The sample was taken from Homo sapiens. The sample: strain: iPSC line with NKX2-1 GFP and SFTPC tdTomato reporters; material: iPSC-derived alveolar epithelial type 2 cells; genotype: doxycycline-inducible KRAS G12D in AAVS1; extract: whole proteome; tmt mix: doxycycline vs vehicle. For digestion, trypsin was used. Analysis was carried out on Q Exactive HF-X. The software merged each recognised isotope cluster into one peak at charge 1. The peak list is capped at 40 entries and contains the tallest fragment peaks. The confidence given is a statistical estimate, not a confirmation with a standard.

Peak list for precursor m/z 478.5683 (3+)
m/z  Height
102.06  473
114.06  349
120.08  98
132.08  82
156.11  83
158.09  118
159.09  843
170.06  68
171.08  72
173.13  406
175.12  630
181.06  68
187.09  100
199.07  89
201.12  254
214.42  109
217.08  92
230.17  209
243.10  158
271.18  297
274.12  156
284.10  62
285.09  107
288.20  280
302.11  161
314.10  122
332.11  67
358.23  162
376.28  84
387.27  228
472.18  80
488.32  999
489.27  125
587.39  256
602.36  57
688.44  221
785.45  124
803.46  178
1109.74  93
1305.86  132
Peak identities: 488.32 [y4], 159.09 [imm. W], 175.12 [y1], 102.06 [imm. E], 173.13 [internal TV-28], 114.06 [b1], 271.18 [y2-17], 288.20 [y2], 587.39 [y5], 201.12 [internal TV], 387.27 [y3], 688.44 [y6], 803.46 [y7], 302.11 [internal DW], 243.10 [b2], 274.12 [internal DW-28], 785.45 [y7-18], 314.10 [internal ESD-18], 158.09 [y1-17], 217.08 [internal ES], 199.07 [internal ES-18], 332.11 [internal ESD]
Best candidate: (+42.01)-AESDWDTVTVLR (0.99)
PTMs: acetylation on the N-terminus; Formula: C62H96N16O23; Calculated monoisotopic mass: 1432.6834 Da; Precursor mass error: -0.2 ppm; Share of listed intensity explained: 78%; Taxon: Homo sapiens